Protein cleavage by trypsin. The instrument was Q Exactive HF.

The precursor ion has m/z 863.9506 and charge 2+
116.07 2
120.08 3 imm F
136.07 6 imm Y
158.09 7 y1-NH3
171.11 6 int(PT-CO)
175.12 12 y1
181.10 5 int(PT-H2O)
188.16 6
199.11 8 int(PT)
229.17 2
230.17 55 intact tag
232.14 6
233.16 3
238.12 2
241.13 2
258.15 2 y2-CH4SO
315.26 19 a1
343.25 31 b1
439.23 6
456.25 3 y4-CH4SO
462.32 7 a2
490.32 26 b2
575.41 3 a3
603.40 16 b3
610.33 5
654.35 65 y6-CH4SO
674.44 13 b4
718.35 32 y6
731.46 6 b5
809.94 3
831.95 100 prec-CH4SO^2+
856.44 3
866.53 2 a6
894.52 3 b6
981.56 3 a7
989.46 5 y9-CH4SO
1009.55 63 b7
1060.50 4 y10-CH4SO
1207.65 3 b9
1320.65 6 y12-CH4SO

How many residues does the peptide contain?
It contains 13 residues.

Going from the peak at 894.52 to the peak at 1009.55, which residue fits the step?
A gap of 115.03 fits aspartate (D), residue mass 115.03.

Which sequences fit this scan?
{"[TMT6plex]-LFLAGYDPTPTM[Oxidation]R": "99%"}